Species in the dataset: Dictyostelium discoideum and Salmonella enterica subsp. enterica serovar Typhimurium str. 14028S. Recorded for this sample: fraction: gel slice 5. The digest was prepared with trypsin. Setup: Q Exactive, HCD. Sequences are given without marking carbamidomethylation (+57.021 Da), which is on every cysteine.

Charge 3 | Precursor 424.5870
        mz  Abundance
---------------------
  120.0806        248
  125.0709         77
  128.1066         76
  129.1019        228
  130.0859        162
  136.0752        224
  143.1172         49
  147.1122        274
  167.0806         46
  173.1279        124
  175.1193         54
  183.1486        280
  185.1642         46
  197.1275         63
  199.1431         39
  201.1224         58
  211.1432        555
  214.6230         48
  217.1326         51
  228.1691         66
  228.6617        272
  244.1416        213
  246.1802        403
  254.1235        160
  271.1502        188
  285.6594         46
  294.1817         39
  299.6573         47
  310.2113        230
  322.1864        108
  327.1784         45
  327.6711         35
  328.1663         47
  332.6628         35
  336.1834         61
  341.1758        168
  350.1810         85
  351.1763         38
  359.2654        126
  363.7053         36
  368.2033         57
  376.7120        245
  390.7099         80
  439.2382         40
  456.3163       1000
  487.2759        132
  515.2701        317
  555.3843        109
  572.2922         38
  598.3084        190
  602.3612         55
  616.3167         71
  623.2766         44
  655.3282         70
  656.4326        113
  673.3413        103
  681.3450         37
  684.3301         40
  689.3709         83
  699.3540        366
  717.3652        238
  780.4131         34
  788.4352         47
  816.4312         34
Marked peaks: y_1 147.1122; y_2 246.1802; y_3 359.2654; y_4 456.3163; y_4++ 228.6617; y_5 555.3843; y_6 656.4326; b_2 271.1502; b_3 368.2033; b_4 515.2701; b_5 616.3167; b_6 717.3652; b_7 816.4312; y_1-H2O 129.1019; y_1-NH3 130.0859; y_2-H2O 228.1691; b_2-NH3 254.1235; b_3-NH3 351.1763; b_5-H2O 598.3084; b_5-H2O++ 299.6573; b_6-H2O 699.3540; b_6-H2O++ 350.1810; a_4 487.2759; a_6 689.3709; a_7 788.4352; internal TV-CO 173.1279; internal PL-CO 183.1486; internal VP 197.1275; internal TV 201.1224; internal PL 211.1432; internal VPL 310.2113; immonium F 120.0806
Sequence: NRPFTTVPLVK (high)
Elemental formula: C59H98N16O15
Theoretical neutral mass: 1270.7398 Da
Error: -0.5 ppm
Intensity explained: 73%
From protein: UTP--glucose-1-phosphate uridylyltransferase 2 (ugpB, Q54YZ0)
Organism: Dictyostelium discoideum
Stretches of unproven order: N1-R2